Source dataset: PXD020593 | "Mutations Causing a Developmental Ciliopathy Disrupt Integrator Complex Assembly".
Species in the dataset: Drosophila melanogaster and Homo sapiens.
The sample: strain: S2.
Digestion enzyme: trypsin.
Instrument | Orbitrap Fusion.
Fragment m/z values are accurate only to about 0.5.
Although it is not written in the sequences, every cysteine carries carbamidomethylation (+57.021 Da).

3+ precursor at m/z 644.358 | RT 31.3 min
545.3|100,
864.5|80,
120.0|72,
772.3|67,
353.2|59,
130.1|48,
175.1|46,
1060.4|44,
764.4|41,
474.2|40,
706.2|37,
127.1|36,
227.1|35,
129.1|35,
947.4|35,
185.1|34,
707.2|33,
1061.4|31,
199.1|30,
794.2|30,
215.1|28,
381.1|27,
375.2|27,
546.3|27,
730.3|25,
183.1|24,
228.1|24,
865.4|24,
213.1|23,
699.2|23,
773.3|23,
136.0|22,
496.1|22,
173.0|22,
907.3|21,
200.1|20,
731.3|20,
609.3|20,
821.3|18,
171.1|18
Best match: LVEQLFDSGAVQVAVISR, high
Modifications: none; Elemental formula: C86H143N23O27; Calculated monoisotopic mass: 1930.0524 Da; Bonds covered: 8 of 17; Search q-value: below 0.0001; Source protein: U5 small nuclear ribonucleoprotein 200 kDa helicase (Brr2, Q9VUV9); Position in protein: 1630-1647; Measured neutral mass: 1930.052 Da; Order taken from the database: L1-V2, E3-F6, D7-A10, Q12-V13, I16-S17
Annotated peaks:
m/z 175.1: y1
m/z 375.2: y3
m/z 474.2: y4
m/z 545.3: y5
m/z 772.3: y7
m/z 213.1: b2
m/z 730.3: b6
m/z 1060.4: b10
m/z 185.1: a2
m/z 120.0: immonium F
m/z 546.3: y5 13C
m/z 773.3: y7 13C
m/z 1061.4: b10 13C